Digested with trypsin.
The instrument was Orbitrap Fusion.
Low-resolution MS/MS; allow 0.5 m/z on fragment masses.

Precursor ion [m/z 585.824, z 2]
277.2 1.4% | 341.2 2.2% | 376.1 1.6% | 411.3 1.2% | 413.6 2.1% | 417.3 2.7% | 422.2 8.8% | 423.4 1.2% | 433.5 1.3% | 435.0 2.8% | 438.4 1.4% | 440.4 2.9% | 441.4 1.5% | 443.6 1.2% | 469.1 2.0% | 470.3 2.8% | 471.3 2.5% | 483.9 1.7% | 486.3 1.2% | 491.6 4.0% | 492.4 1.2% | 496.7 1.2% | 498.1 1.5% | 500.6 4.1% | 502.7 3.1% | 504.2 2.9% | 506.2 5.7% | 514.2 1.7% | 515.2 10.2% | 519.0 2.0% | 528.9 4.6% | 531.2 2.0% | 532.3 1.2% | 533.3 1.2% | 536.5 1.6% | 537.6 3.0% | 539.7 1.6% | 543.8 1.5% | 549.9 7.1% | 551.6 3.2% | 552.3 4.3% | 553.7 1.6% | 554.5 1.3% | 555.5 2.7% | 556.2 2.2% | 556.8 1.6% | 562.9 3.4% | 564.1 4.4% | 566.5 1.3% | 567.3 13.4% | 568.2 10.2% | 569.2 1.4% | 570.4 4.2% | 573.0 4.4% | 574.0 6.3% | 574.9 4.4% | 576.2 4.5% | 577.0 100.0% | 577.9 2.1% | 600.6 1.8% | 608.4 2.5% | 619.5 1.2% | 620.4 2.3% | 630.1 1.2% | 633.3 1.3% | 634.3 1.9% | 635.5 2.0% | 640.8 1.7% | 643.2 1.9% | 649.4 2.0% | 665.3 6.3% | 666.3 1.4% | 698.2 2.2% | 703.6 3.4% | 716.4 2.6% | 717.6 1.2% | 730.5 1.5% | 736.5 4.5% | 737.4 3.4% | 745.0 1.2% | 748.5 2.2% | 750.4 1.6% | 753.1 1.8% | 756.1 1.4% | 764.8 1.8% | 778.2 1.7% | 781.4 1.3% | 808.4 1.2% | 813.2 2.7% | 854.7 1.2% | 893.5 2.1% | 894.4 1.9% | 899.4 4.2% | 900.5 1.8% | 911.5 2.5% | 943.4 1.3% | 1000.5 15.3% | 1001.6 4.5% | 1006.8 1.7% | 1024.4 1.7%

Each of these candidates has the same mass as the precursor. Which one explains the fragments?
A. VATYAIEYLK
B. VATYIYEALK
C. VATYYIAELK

A, i.e. VATYAIEYLK. Count the b and y ions that match: 14 for A, 8 for B and 9 for C.

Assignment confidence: 0.99
Peaks accounted for: 577.0: parent-H2O^2+, 1000.5: y8, 665.3: y5, 506.2: b5, 1001.6: y8 13C, 736.5: y6, 552.3: y4, 899.4: y7, 911.5: b8, 900.5: y7 13C, 666.3: y5 13C